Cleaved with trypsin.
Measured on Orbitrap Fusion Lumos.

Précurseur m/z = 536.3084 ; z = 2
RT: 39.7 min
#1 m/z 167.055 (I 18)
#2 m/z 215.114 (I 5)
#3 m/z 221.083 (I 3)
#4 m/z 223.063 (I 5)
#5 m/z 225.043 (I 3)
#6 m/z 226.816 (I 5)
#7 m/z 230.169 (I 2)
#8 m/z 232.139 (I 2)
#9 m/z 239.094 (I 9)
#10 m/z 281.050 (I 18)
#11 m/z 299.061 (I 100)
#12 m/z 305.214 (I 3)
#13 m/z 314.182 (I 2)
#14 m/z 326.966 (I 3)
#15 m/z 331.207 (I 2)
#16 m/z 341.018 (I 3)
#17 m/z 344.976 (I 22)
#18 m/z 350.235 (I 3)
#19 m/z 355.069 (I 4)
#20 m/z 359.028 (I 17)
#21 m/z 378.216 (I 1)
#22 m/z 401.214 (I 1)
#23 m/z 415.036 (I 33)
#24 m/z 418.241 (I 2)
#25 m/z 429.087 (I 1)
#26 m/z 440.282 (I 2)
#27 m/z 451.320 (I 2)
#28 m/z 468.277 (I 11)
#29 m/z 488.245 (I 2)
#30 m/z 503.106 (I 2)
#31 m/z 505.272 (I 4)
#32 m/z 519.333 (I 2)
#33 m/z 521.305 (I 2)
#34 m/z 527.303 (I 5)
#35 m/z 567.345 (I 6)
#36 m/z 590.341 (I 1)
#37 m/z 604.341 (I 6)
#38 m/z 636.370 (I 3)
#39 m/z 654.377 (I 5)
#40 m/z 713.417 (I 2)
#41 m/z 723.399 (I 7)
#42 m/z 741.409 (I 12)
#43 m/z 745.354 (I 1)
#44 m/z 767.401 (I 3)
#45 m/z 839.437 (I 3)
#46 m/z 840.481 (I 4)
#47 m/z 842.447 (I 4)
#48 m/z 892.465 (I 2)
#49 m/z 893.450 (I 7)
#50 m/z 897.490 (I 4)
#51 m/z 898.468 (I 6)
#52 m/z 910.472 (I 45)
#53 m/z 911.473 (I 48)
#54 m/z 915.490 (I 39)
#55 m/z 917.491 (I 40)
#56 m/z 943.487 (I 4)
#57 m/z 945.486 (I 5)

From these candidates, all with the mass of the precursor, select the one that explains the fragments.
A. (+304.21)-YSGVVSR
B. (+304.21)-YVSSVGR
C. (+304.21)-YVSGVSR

B, (+304.21)-YVSSVGR. Totals of matched b and y ions: 3 for A, 11 for B and 7 for C.

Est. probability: 0.99
Assignments:
  215.114 y2-NH3+
  232.139 y2+
  305.214 tag ion
  314.182 y3-NH3+
  331.207 y3+
  401.214 y4-NH3+
  418.241 y4+
  440.282 a1+
  468.277 b1+
  488.245 y5-NH3+
  505.272 y5+
  527.303 precursor-H2O++
  567.345 b2+
  604.341 y6+
  636.370 b3-H2O+
  654.377 b3+
  713.417 a4+
  723.399 b4-H2O+
  741.409 b4+
  840.481 b5+
  897.490 b6+